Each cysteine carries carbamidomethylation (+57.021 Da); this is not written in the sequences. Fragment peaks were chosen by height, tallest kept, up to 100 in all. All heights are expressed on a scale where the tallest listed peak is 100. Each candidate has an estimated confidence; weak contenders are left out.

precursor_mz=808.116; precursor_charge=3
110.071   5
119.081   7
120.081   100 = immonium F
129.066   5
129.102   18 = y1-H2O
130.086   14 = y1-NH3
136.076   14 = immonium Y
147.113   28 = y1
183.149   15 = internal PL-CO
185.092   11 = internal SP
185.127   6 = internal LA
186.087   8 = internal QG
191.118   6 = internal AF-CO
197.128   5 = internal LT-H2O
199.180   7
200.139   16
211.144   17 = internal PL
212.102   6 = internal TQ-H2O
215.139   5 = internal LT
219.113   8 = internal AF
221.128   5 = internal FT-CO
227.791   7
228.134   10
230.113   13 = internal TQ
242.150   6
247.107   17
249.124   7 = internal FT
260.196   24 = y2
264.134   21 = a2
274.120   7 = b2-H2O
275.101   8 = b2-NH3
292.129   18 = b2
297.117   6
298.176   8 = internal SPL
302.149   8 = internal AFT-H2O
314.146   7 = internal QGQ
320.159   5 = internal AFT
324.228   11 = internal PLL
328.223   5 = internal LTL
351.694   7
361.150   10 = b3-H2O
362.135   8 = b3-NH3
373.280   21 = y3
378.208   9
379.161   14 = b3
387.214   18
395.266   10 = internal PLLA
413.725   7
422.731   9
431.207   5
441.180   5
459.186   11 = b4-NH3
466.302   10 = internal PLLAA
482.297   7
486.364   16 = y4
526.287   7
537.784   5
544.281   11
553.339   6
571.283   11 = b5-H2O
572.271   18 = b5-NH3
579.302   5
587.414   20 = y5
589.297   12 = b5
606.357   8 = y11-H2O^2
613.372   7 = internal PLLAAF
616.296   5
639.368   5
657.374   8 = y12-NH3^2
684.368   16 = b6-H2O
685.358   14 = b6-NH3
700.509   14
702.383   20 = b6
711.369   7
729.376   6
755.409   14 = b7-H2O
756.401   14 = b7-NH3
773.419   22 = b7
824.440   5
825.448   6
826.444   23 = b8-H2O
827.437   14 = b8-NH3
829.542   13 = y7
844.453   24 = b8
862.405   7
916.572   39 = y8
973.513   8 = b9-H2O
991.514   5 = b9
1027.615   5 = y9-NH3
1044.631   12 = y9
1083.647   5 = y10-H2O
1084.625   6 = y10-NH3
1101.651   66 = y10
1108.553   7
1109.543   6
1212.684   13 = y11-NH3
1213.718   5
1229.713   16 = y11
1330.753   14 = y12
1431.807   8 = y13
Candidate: QYSPLLAAFTTQGQSELTLLLK
Posterior probability: 0.90
Other contenders: none
Formula: C111H180N26O34; Calculated mass: 2421.3155 Da; Share of listed intensity explained: 79%; From protein: eIF5-mimic protein 2 (Bzw1, Q9CQC6); Observed mass: 2421.326 Da; Residues whose order the peaks leave open: Q1-Y2, P4-L5, E16-L17

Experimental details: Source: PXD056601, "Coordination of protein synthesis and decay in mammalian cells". Sample organism: Mus musculus. Proteolysis: trypsin. Peptides were fragmented with HCD and the spectra were recorded on Orbitrap Exploris 480.